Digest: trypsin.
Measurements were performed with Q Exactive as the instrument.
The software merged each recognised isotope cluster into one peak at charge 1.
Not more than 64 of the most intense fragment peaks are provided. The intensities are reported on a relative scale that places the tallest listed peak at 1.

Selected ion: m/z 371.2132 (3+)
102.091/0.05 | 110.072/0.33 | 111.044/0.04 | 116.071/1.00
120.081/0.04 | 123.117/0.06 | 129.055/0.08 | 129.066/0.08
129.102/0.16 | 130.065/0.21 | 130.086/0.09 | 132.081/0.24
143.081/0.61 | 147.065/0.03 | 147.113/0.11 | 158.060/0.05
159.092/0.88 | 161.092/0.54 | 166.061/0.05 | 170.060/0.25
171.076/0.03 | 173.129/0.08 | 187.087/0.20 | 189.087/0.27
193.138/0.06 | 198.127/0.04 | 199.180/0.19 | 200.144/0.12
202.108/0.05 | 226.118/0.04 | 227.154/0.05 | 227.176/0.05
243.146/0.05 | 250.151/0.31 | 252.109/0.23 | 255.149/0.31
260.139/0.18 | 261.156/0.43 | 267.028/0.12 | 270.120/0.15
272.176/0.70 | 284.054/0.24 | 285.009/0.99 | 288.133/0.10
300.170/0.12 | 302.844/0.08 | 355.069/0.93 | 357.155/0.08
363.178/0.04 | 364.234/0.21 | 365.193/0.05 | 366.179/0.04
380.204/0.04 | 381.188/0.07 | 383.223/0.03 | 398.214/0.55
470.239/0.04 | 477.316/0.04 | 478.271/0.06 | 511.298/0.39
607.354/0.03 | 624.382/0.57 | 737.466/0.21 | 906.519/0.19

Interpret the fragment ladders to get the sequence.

Converting the precursor at m/z 371.2132 (3+) to neutral mass gives 1110.618 Da.

The y series is read from the C-terminus and starts from water plus a proton (19.018):
y1 147.113: +128.095 = K
y2 261.156: +114.043 = N
y3 398.214: +137.058 = H
y4 511.298: +113.084 = L/I
y5 624.382: +113.084 = L/I
y6 737.466: +113.084 = L/I
What remains between the final y ion and the whole peptide (MH+)? 374.16 = a gap, not read here

What the steps support is <374.16>LLLHNK; they leave the rest open. I and L are not distinguished.

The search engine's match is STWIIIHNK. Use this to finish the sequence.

STW weighs 374.159, for the gap of 374.16.
Calculated mass 1110.619 Da; observed 1110.618 Da.

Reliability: high
What each peak is: 159.092 -> immonium W; 624.382 -> y5; 398.214 -> y3; 161.092 -> a2; 261.156 -> y2; 511.298 -> y4; 110.072 -> immonium H; 189.087 -> b2; 364.234 -> internal IIH; 737.466 -> y6; 906.519 -> y7-NH3; 129.102 -> y1-H2O; 147.113 -> y1; 130.086 -> y1-NH3; 357.155 -> b3-H2O; 381.188 -> y3-NH3; 365.193 -> internal IHN; 243.146 -> y2-H2O; 380.204 -> y3-H2O; 470.239 -> b4-H2O; 477.316 -> internal IIIH; 171.076 -> b2-H2O; 607.354 -> y5-NH3